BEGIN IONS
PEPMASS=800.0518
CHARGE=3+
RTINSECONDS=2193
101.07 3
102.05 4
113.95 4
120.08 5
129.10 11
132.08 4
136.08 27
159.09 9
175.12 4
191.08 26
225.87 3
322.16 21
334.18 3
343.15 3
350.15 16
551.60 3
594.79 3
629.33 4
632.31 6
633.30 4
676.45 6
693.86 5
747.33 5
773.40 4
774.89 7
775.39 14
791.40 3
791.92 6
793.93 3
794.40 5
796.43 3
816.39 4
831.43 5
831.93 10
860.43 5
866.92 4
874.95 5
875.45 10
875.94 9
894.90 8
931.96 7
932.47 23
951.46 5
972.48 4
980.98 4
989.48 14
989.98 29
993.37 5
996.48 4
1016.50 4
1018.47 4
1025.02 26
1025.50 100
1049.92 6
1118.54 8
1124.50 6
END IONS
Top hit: YWADNSIYQAMLEARENAPR (confidence 90%)
Theoretical neutral mass: 2397.1172 Da
Matched intensity: 37%
Bond coverage: 8 of 19
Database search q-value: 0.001
Source protein: Isoleucine--tRNA ligase (ileS, A0A4P6HQX8)
Measured neutral mass: 2397.134 Da
Peak labels:
y1 +R: 175.12
y11^2: 629.33
y13^2 +YQ: 774.89
y14^2 +I: 831.43
y15^2 +S: 874.95
y16^2 +N: 931.96
y17^2 +D: 989.48
y18^2 +A: 1025.02
b2 +YW: 350.15
y17-NH3^2: 980.98
y18-NH3^2: 1016.50
a2: 322.16
Imm-Q: 101.07
Imm-E: 102.05
Imm-Y: 136.08
Imm-W: 159.09
y14^2 M+1: 831.93
y17^2 M+1: 989.98

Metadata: Recorded for this sample: material: cells; genotype: wild type; treatment: electron donor: ethanol; dose: 20 mM; medium: sulfate basal medium with cobalt and vitamin B12; time: mid-exponential phase. Protein cleavage by trypsin. These are HCD spectra acquired on Orbitrap Exploris 480.